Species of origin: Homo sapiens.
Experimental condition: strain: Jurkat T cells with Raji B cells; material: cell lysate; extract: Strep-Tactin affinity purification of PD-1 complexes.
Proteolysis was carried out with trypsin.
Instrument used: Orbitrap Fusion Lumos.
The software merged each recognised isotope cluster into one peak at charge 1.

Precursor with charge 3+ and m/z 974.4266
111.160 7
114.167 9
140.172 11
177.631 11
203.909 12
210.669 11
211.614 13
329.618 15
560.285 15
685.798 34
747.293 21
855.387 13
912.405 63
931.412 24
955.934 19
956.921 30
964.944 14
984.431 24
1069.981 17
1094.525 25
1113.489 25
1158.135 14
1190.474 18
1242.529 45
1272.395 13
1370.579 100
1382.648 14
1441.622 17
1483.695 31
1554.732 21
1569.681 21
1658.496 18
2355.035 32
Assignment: EGPGPEDTVQDNLGAAGAEEEQEEH[+57.0215]QK
Conf.: doubtful, 25%
Competing matches: EGPGPEDTVQDNLGAAGAEEEQE[+57.0215]EHQK (doubtful, 5%); EGPGPEDTVQDNLGAAGAEEEQEE[+57.0215]HQK (doubtful, 5%)
Measured neutral mass: 2920.258 Da
Fragment matches under the best match: [(685.798, "y11^2+"), (855.387, "y6"), (912.405, "y25^3+"), (931.412, "y26^3+"), (984.431, "y7"), (1069.981, "y19^2+"), (1113.489, "y8"), (1242.529, "y9"), (1370.579, "y11"), (1441.622, "y12"), (1569.681, "y14"), (2355.035, "y21")]